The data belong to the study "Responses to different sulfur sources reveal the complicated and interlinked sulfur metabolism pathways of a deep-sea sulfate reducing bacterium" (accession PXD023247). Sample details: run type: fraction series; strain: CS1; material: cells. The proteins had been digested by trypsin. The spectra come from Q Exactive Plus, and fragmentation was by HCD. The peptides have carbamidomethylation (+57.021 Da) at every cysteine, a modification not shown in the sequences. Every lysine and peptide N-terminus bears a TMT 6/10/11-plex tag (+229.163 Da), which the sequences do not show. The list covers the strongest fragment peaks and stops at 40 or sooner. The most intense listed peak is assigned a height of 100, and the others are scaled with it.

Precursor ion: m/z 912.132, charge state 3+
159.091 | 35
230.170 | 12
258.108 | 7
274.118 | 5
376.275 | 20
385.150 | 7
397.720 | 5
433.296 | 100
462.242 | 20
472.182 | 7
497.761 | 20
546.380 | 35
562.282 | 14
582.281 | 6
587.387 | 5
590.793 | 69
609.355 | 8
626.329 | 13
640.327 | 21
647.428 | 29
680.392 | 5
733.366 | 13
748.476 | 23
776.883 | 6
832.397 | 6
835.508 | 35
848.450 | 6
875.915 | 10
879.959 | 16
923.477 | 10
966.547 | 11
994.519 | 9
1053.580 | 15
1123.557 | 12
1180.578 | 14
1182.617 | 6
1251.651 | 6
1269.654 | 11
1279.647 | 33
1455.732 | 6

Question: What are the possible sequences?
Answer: HLEANEAEGVWSESMSTTLGK
Conf.: 99%
Other contenders: nothing close

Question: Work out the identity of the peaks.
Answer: y_1+ = 376.275 | y_2+ = 433.296 | y_3+ = 546.380 | y_4+ = 647.428 | y_5+ = 748.476 | y_6+ = 835.508 | y_7+ = 966.547 | y_8+ = 1053.580 | y_9+ = 1182.617 | y_10+ = 1269.654 | y_11+ = 1455.732 | b_3+ = 609.355 | b_4+ = 680.392 | b_5++ = 397.720 | b_6+ = 923.477 | b_6++ = 462.242 | b_7+ = 994.519 | b_7++ = 497.761 | b_8+ = 1123.557 | b_8++ = 562.282 | b_9+ = 1180.578 | b_9++ = 590.793 | b_10+ = 1279.647 | b_10++ = 640.327 | b_11++ = 733.366 | b_12++ = 776.883 | y_10-H2O+ = 1251.651 | y_10-H2O++ = 626.329 | b_9-NH3++ = 582.281 | b_13-H2O++ = 832.397 | b_14-H2O++ = 875.915 | int. AEG = 258.108 | int. WS = 274.118 | imm(W) = 159.091 | intact tag = 230.170

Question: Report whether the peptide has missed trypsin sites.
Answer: None were missed.

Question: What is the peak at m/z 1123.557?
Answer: It is b_8+ at m/z 1123.557: the first 8 residues (HLEANEAE), charge 1+.